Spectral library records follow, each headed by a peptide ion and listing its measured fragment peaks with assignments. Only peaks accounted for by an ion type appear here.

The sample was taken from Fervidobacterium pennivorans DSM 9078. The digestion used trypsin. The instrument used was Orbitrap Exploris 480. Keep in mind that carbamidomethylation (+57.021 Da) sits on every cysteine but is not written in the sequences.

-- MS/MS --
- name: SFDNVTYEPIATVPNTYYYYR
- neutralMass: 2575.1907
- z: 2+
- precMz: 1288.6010
peak_mz      rel. int.    label
======================================
120.081      33           immonium F
136.076      24           immonium Y
175.119      70           y1
186.123      20           internal NV-CO
202.083      22           internal DN-CO
207.113      78           a2
214.118      34           internal NV
230.077      68           internal DN
235.108      82           b2
237.123      38           internal TY-CO
265.118      36           internal TY
282.181      27           internal PIA
293.113      21           internal YE
297.155      24           internal NVT-H2O
315.164      18           internal NVT
329.145      43           internal DNV
332.121      17           b3-H2O
338.182      33           y2
350.134      60           b3
377.145      41           internal FDN
383.229      22           internal PIAT
394.161      29           internal TYE
430.194      29           internal DNVT
436.183      29           a4
446.169      19           b4-H2O
447.148      27           b4-NH3
464.176      116          b4
476.210      27           internal FDNV
501.247      45           y3
535.250      64           a5
545.233      40           b5-H2O
546.219      75           b5-NH3
563.245      167          b5
636.295      17           a6
646.282      55           b6-H2O
647.270      74           b6-NH3
664.300      110          b6
809.346      63           b7-H2O
810.335      69           b7-NH3
827.364      77           b7
911.387      27           y6-NH3
928.415      38           y6
938.390      65           b8-H2O
939.376      83           b8-NH3
956.398      78           b8
1122.489     49           y8-NH3
1139.515     806          y8
1238.583     127          y9
1339.632     189          y10
1410.671     214          y11
1523.749     40           y12
1602.792     25           y13-H2O
1603.781     38           y13-NH3
1620.808     999          y13
1912.915     120          b17
2013.970     125          y16
Conf.: 0.99